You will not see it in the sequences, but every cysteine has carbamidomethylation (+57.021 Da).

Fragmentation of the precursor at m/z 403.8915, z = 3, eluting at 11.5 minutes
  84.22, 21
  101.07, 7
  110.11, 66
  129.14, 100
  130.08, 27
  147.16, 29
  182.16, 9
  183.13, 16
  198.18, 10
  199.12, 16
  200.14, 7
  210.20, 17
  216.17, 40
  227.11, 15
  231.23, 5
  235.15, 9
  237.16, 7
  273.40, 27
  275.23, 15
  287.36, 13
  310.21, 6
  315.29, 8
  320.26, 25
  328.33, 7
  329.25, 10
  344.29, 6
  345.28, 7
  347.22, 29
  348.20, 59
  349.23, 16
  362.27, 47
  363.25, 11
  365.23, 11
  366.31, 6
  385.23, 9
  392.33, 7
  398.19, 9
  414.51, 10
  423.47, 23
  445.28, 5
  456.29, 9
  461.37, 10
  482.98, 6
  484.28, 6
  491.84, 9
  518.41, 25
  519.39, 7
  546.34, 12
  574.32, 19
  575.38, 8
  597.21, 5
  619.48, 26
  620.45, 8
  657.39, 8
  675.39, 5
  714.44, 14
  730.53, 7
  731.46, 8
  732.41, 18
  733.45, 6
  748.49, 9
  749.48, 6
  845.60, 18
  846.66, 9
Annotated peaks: y1 = 147.16; y2 = 275.23; y3 = 362.27; y4 = 461.37; y4^2+ = 231.23; y5 = 518.41; y6 = 619.48; y6^2+ = 310.21; y7 = 748.49; y8 = 845.60; y8^2+ = 423.47; y9^2+ = 491.84; b3 = 365.23; b3^2+ = 183.13; y1-H2O = 129.14; y3-H2O = 344.29; y3-NH3 = 345.28; y7-H2O = 730.53; y9-H2O^2+ = 482.98; b2-H2O = 210.20; b3-NH3 = 348.20; b4-NH3 = 445.28; b5-H2O^2+ = 287.36; b6-NH3 = 675.39; a1 = 101.07; y7-NH3 or b7-H2O = 731.46; precursor-H2O^3+ = 398.19; Imm-H = 110.11; y3 M+1 = 363.25; y5 M+1 = 519.39; y6 M+1 = 620.45; y8 M+1 = 846.66
Hits:
1) QVHPETGVSKK (99%)
Formula: C52H88N16O17
Error: +1.1 ppm
Intensity explained: 58%
Bonds covered: 9 of 10
From protein: Histone H2B (TGME49_209910, A0A125YMF5)
Location: 44-54

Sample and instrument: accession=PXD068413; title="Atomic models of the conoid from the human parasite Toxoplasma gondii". The analysed material came from Toxoplasma gondii. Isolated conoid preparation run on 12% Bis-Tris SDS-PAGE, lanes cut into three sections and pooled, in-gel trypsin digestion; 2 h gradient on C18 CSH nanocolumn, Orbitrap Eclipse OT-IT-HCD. The protease used was trypsin. Analysis was carried out on Orbitrap Eclipse. Fragments were measured at unit resolution, so match them within 0.5 m/z.